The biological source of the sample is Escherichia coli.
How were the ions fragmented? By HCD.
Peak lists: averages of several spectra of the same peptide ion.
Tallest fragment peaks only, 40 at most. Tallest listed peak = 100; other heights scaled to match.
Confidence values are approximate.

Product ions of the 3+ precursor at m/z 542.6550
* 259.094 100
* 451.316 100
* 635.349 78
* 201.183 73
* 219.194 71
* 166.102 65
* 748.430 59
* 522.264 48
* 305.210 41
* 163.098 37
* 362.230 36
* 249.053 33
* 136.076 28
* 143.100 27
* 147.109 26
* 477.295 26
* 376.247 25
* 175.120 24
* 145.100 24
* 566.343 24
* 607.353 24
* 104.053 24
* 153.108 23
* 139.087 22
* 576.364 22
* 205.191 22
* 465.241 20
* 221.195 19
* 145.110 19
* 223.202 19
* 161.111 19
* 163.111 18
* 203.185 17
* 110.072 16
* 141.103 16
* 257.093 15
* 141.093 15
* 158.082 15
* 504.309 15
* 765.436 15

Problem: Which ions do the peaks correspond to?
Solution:
intact tag: 305.21
y1: 451.32
b1: 465.24
b2: 522.26
a3: 607.35
b3: 635.35
b4: 748.43
y4: 765.44

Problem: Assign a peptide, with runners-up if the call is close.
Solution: (+304.21)-C(+57.02)GIIIANEK(+304.21) [99%]

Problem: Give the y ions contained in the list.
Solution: y1 and y4.

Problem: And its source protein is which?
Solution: Valine--pyruvate aminotransferase (avtA, P09053), residues 257 to 265.

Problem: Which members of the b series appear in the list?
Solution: b1, b2, b3 and b4.

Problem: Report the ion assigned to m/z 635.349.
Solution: It is b3 at m/z 635.349: the first 3 residues (CGI), charge 1+.